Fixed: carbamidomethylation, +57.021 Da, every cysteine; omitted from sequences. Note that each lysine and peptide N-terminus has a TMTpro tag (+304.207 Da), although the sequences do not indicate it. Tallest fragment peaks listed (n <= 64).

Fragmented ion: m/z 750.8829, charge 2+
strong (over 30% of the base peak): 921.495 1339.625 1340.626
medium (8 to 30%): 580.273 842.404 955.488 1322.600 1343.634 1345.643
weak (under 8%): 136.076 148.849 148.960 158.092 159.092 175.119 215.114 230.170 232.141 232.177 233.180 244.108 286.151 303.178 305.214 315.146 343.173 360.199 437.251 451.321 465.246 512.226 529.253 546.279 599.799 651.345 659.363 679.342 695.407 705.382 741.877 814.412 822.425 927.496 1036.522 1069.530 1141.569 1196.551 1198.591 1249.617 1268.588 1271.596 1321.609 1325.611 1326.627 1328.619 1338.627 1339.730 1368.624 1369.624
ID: CDVYLWGAGR
ID confidence: high, 99%
Next best: none
Modifications: only the fixed ones
Mass error: -0.2 ppm
Intensity explained: 38%
Source protein: HECT-type E3 ubiquitin transferase (Herc1, E9PZP8)
Residues: 3995-4004
Taxon: Mus musculus
Precursor neutral mass: 1499.751 Da
Annotated peaks: 136.076 is imm(Y), 158.092 is y(1)-17, 159.092 is imm(W), 175.119 is y(1), 215.114 is y(2)-17, 232.141 is y(2), 286.151 is y(3)-17, 303.178 is y(3), 305.214 is tag ion, 315.146 is internal-WGA, 343.173 is y(4)-17, 360.199 is y(4), 437.251 is a(1), 465.246 is b(1), 529.253 is y(5)-17, 546.279 is y(5), 580.273 is b(2), 651.345 is a(3), 659.363 is y(6), 679.342 is b(3), 741.877 is precursor-18(2+), 814.412 is a(4), 822.425 is y(7), 842.404 is b(4), 921.495 is y(8), 927.496 is a(5), 955.488 is b(5), 1036.522 is y(9), 1141.569 is b(6), 1198.591 is b(7)

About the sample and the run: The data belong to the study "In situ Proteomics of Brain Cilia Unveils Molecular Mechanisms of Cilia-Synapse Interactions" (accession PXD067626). Organism(s): Mus musculus. Recorded for this sample: extract: streptavidin-enriched biotinylated proteins; fraction: fraction 7. The sample was digested using trypsin. How were the ions fragmented? By HCD.